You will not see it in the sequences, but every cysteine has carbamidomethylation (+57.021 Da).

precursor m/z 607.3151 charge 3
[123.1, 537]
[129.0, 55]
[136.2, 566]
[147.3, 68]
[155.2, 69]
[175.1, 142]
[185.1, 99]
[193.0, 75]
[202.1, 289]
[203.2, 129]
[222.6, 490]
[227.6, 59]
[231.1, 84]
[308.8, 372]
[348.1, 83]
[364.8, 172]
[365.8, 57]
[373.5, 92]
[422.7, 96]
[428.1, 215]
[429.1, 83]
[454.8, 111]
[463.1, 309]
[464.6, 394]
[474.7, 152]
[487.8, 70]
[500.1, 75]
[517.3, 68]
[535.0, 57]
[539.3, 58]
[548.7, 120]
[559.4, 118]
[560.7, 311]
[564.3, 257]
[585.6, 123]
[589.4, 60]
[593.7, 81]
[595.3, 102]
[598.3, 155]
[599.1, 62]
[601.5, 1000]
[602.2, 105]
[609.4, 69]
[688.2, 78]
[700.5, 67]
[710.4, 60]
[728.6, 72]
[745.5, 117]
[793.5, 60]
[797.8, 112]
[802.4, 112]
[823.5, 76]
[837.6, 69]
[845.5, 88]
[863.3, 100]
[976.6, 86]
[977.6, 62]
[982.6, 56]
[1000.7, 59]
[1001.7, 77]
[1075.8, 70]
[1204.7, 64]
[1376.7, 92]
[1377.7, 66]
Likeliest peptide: EAIDRDYIVEGDLRR (high)
Mods: none; Formula: C77H126N24O27; Calculated mass: 1818.9224 Da; Precursor mass error: +0.6 ppm; Share of listed intensity explained: 51%; Bonds covered: 10 of 14; Source protein: Small ribosomal subunit protein uS13 (rpsM, A9W4R8); Order not fixed by the main ion series: E1-D4, L13-R14
Fragment ions: 136.2 = imm. Y, 175.1 = y(1)+, 222.6 = y(3)++, 308.8 = y(5)++, 373.5 = y(6)++, 422.7 = y(7)++, 464.6 = y(11)+++, 559.4 = y(4)+, 560.7 = y(9)++, 585.6 = b(5)+, 598.3 = y(5)-H2O+, 599.1 = y(5)-H2O+ iso1, 601.5 = prec-H2O+++, 609.4 = y(10)-H2O++, 700.5 = b(6)+, 745.5 = y(6)+ or b(13)++, 823.5 = b(14)++, 863.3 = b(7)+, 976.6 = b(8)+, 977.6 = b(8)+ iso1, 1075.8 = b(9)+, 1204.7 = b(10)+, 1376.7 = b(12)+, 1377.7 = b(12)+ iso1

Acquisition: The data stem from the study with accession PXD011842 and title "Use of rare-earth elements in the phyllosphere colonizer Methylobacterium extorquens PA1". The sample derives from Methylorubrum extorquens PA1. Conditions of this sample: strain: PA1; material: bacterial cells. Enzyme used for proteolysis: trypsin. Acquisition: HCD on Orbitrap Fusion. Fragments were measured at unit resolution, so match them within 0.5 m/z.